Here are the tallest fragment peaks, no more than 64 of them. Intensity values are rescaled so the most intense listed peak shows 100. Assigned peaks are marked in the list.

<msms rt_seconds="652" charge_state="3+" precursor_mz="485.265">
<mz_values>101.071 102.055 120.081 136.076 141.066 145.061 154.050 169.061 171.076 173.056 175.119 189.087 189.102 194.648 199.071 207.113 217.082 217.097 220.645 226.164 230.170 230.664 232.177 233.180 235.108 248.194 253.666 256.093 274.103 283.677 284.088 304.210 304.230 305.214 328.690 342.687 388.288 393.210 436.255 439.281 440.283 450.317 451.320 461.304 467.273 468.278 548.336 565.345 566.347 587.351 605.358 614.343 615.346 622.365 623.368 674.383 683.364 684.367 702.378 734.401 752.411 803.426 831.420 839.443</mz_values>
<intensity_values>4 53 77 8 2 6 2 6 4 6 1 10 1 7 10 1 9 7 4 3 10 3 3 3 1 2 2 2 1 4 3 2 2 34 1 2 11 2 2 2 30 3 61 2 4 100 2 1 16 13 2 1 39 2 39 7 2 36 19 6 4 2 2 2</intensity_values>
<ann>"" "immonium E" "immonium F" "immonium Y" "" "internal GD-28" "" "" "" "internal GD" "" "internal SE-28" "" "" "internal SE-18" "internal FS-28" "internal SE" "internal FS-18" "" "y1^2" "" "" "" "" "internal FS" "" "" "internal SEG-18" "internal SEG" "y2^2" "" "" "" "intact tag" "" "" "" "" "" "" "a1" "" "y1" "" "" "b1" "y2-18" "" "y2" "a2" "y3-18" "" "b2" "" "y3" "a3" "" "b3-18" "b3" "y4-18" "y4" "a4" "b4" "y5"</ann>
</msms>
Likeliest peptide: [TMTpro]-YFSEGDK[TMTpro] [0.99]
Elemental formula: C54[13C]14H102N10[15N]4O20
Theoretical neutral mass: 1452.7746 Da
Cleavages seen: 6 of 6
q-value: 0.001
Protein's organism: Mus musculus
Stretches of unproven order: none

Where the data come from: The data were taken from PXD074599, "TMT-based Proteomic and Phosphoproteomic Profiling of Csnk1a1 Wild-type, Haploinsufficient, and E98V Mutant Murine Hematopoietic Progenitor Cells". The specimen is from Mus musculus. Experimental condition: material: hematopoietic progenitor cells; extract: total proteome; mixed genotypes: Csnk1a1 wild type, heterozygous floxed, haploinsufficient, E98V mutant; fraction: 28. Digestion of the proteins employed trypsin. Instrument and fragmentation method: Orbitrap Exploris 480, HCD.